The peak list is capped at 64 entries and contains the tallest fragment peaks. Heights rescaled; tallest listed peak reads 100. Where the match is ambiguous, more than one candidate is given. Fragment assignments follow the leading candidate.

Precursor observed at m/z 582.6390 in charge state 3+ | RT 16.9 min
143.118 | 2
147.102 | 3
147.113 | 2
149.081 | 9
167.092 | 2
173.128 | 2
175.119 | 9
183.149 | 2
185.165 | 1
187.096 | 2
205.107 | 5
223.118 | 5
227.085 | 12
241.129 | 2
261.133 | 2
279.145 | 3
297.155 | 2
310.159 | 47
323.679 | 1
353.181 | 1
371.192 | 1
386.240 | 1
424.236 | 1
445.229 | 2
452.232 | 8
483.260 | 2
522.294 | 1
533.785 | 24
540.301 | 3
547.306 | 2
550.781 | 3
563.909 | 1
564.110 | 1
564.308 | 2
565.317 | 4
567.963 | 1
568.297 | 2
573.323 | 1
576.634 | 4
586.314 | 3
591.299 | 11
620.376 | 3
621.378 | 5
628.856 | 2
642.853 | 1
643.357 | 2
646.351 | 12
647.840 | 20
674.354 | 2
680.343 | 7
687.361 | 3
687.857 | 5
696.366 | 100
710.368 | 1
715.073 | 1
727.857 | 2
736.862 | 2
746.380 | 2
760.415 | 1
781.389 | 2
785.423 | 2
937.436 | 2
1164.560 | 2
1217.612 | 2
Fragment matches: {"175.119": "y1+", "646.351": "y6+", "323.679": "y6++", "483.260": "y8++", "533.785": "y9++", "591.299": "y10++", "647.840": "y11++", "696.366": "y12++", "452.232": "b2+", "565.317": "b3+", "680.343": "b4+", "781.389": "b5+", "550.781": "b7++", "736.862": "b11++", "785.423": "y7-NH3+", "1164.560": "y10-NH3+", "687.361": "y12-H2O++", "687.857": "y12-NH3++", "547.306": "b3-H2O+", "727.857": "b11-H2O++", "424.236": "a2+", "576.634": "p-H2O+++", "746.380": "int PLDTYR"}
Candidate: K[Biotin]PLDTYRPSSTVR [90%]
Modifications: biotinylation on K1
Theoretical neutral mass: 1744.8930 Da
Explained intensity: 60%
Backbone bonds with an ion: 8 of 12
From protein: Nuclear pore complex protein Nup98-Nup96 (Nup98-96, Q9VCH5)
Observed mass: 1744.895 Da

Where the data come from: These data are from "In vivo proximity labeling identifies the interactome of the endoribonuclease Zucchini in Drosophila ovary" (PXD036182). Sample source (organism): Drosophila melanogaster. TurboID proximity labeling in Drosophila ovaries was used to map the proximal proteome of the piRNA biogenesis endoribonuclease Zucchini (Zuc). Biotinylated peptides from ovaries expressing Zuc-TurboID were compared with a control TurboID construct, here a nuclear export signal (NES) TurboID. Ovaries lysed in SDS, acetone precipitated, urea denatured, reduced, alkylated, trypsin digested; biotinylated peptides enriched on streptavidin beads and eluted with acetonitrile/TFA; label-free LC-MS/MS on Orbitrap Eclipse. Experimental condition: material: ovary; genotype: transgenic Zucchini-TurboID; treatment: bait: Zucchini-TurboID; extract: streptavidin-enriched biotinylated peptides. The digesting enzyme was trypsin. How were the spectra acquired? On Orbitrap Eclipse, using HCD.